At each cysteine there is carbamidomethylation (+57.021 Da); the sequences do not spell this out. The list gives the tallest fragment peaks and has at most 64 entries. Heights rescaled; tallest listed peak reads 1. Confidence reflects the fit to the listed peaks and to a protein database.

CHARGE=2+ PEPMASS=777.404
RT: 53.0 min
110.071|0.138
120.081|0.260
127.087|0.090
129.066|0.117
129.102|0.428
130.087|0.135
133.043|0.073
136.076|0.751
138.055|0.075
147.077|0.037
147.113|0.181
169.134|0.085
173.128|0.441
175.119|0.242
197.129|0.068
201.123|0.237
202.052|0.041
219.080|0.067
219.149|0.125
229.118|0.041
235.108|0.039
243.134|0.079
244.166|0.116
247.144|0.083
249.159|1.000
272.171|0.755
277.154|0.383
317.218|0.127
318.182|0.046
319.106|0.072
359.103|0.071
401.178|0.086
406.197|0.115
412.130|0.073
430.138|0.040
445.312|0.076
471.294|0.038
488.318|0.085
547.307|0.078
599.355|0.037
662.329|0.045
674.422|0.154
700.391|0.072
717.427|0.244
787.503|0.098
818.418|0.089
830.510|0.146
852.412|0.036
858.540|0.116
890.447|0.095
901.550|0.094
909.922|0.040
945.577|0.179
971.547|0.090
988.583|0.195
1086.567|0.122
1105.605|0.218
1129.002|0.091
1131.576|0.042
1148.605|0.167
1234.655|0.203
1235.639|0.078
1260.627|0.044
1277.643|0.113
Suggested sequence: YLECSALTQK[Carbamyl]GLK
Confidence in the match: strong
Close rivals: none found
Modified residues: carbamylation on K10 | Monoisotopic mass: 1552.7919 Da | Residues the ladder does not order: Y1-L2, T8-Q9, G11-L12
Peak labels: y1-H2O = 129.102, y1-NH3 = 130.087, imm C(cam) = 133.043, imm Y = 136.076, y1 = 147.113, int LE = 243.134, a2 = 249.159, b2 = 277.154, y3 = 317.218, int CSA = 319.106, b3 = 406.197, y4-NH3 = 471.294, y4 = 488.318, y5-NH3 = 599.355, y6-NH3 = 700.391, y6 = 717.427, y7 = 830.510, y8 = 901.550, y9-NH3 = 971.547, y9 = 988.583, y10-NH3 = 1131.576, y10 = 1148.605, y11-NH3 = 1260.627, y11 = 1277.643

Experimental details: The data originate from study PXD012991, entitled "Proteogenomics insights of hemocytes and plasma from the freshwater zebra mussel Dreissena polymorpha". The sample comes from Dreissena polymorpha. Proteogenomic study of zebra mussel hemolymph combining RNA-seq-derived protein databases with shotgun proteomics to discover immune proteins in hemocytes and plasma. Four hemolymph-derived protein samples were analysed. Proteolysis: trypsin. Measurements were performed with Q Exactive as the instrument.